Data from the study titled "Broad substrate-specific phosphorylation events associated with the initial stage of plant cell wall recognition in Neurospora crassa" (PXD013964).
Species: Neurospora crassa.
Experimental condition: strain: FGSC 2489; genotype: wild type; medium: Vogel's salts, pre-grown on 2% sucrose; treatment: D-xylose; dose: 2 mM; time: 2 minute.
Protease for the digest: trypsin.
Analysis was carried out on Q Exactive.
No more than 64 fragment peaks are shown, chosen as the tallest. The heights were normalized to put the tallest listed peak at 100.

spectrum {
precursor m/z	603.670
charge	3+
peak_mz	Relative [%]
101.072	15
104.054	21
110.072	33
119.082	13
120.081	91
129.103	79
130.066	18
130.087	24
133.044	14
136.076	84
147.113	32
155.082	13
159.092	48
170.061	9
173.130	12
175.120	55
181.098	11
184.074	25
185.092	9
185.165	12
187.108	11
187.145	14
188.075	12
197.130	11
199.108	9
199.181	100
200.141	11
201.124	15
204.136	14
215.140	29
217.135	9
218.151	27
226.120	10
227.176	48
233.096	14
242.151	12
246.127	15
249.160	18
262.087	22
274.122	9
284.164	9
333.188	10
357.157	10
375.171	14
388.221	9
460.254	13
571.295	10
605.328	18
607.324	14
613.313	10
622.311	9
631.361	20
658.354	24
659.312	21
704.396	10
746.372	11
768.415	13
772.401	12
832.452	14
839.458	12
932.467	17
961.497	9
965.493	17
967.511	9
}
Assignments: 199.181 -> a(2) | 129.103 -> y(1)-18 | 159.092 -> imm(W) | 227.176 -> b(2) | 110.072 -> imm(H) | 147.113 -> y(1) | 218.151 -> y(2) | 130.087 -> y(1)-17 | 631.361 -> y(5) | 101.072 -> imm(Q) | 201.124 -> y(2)-17 | 133.044 -> imm(C(cam)) | 375.171 -> internal ITC(+57.02) | 768.415 -> y(6) | 839.458 -> y(7) | 200.141 -> y(2)-18 | 357.157 -> internal ITC(+57.02)-18 | 967.511 -> y(8)
Candidate peptides: {"LLITC(+57.02)LQQAHNWIAK": "strong"}
Modified residues: carbamidomethylation on C5 | Molecular formula: C82H133N23O21S | Monoisotopic mass: 1807.9767 Da | Protein match: Ataxin-10 homolog (NCU03964, Q7RZA4) | Protein positions: 204-218 | Residues whose order the peaks leave open: I3-Q7, N11-I13